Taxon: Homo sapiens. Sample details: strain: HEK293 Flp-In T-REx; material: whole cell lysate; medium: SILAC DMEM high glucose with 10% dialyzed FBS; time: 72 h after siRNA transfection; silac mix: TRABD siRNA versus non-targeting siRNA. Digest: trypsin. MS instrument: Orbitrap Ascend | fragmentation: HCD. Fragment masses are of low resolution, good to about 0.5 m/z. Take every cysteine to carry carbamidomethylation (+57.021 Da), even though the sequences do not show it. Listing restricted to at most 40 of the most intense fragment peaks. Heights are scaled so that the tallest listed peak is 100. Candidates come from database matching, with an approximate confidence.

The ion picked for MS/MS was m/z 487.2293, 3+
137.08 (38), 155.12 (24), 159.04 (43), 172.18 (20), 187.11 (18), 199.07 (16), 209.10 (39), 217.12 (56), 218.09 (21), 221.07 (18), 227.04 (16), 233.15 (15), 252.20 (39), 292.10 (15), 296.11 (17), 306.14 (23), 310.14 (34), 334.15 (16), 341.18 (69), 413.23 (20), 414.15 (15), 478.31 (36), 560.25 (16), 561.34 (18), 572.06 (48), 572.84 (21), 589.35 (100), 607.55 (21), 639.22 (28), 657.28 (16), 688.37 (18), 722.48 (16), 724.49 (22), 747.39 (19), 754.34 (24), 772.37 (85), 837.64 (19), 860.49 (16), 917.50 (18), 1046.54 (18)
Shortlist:
1. AHTMTDDVTFWK(+8) (confident, 99%)
Modifications: a heavy SILAC label on K12
Elemental formula: C59[13C]6H94N14[15N]2O20S
Explained intensity: 50%
Backbone bonds with an ion: 8 of 11
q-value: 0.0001
Precursor neutral mass: 1458.666 Da
Assignments:
137.08 38 y1-H2O
155.12 24 y1
159.04 43 imm W
172.18 20 ?
187.11 18 ?
199.07 16 ?
209.10 39 b2
217.12 56 ?
218.09 21 ?
221.07 18 b4(2+)
227.04 16 ?
233.15 15 ?
252.20 39 ?
292.10 15 b3-H2O
296.11 17 ?
306.14 23 ?
310.14 34 b3
334.15 16 ?
341.18 69 y2
413.23 20 a4
414.15 15 ?
478.31 36 ?
560.25 16 b10(2+)
561.34 18 ?
572.06 48 ?
572.84 21 ?
589.35 100 y4
607.55 21 ?
639.22 28 b6-H2O
657.28 16 b6
688.37 18 y5
722.48 16 ?
724.49 22 ?
747.39 19 ?
754.34 24 ?
772.37 85 b7
837.64 19 ?
860.49 16 ?
917.50 18 ?
1046.54 18 ?